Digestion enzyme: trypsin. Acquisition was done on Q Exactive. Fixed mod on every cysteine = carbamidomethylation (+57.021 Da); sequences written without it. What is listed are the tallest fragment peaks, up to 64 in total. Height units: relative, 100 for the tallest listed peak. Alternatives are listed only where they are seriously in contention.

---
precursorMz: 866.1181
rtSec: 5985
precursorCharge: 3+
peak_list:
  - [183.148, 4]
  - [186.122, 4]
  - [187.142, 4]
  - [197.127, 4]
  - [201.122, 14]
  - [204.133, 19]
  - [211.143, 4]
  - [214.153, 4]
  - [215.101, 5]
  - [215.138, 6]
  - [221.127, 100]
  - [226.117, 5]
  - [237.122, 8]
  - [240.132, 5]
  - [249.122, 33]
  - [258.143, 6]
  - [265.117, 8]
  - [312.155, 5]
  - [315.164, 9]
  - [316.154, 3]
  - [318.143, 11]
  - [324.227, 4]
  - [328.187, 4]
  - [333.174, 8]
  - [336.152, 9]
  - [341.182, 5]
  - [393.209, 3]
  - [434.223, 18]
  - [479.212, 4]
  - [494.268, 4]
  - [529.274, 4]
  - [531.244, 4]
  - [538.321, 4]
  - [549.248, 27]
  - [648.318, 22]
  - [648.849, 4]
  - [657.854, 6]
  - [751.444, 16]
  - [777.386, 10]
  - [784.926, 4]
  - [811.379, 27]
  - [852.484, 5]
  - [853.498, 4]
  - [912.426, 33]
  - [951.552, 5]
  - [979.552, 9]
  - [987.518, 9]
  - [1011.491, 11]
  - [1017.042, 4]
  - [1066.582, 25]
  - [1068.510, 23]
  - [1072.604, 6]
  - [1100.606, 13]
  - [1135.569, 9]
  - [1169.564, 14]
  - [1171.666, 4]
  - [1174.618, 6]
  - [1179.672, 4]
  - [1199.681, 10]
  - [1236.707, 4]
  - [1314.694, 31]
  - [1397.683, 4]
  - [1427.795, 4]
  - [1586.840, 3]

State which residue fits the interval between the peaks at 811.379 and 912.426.
gap=101.047; residue=threonine (T); residue mass=101.048

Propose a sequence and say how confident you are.
TFSLDGRPLLVDLTGVTYVDTEGK [very strong, 99%]

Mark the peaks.
  204.133 y2
  333.174 y3
  434.223 y4
  549.248 y5
  648.318 y6
  811.379 y7
  912.426 y8
  1011.491 y9
  1068.510 y10
  1169.564 y11
  1397.683 y13
  1017.042 y19^2
  1174.618 y22^2
  249.122 b2
  336.152 b3
  777.386 b7
  987.518 b9
  494.268 b9^2
  1100.606 b10
  1199.681 b11
  1314.694 b12
  657.854 b12^2
  1427.795 b13
  186.122 y2-H2O
  315.164 y3-H2O
  316.154 y3-NH3
  531.244 y5-H2O
  318.143 b3-H2O
  648.849 b12-H2O^2
  784.926 b15-NH3^2
  221.127 a2
  1072.604 a10
  183.148 internal PL-CO
  187.142 internal LT-CO
  197.127 internal LT-H2O
  201.122 internal SL
  211.143 internal PL
  215.101 internal VD
  215.138 internal LT
  237.122 internal TY-CO
  240.132 internal TGV-H2O
  258.143 internal TGV
  265.117 internal TY
  324.227 internal PLL
  328.187 internal LVD
  479.212 internal TYVD
  538.321 internal PLLVD

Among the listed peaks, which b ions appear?
b2, b3, b7, b9, b10, b11, b12 and b13.

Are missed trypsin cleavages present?
The peptide contains none.

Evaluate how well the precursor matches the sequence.
The theoretical m/z is 866.1217, which gives an error of -4.1 ppm.

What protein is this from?
STAS domain-containing protein (NITMOv2_0023, A0A0K2G7B0), residues 35 to 58.